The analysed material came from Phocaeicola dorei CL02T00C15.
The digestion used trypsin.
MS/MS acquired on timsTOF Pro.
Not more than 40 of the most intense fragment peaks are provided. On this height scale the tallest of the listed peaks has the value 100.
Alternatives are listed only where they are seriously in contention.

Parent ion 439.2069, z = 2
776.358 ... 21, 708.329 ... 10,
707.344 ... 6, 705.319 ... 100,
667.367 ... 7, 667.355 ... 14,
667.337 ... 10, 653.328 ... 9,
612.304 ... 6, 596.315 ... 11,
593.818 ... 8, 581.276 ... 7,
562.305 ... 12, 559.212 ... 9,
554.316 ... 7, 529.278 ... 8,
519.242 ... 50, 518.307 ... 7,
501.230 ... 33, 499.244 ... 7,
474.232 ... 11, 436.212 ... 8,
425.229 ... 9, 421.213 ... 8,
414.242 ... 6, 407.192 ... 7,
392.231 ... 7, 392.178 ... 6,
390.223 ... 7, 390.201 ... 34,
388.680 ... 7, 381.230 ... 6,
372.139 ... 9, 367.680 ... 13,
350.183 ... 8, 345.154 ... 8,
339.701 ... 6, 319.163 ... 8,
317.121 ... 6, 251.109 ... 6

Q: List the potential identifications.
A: TAWEAGDK [high]

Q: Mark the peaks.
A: 705.319 -> y6; 519.242 -> y5; 390.201 -> y4; 501.230 -> y5-H2O; 776.358 -> y7; 319.163 -> y3; 388.680 -> y7++

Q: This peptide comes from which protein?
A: Fimbrillin family protein (DWW04_22410, A0A412YSJ2), residues 50 to 57 (not unique: other genes encoding it, 2).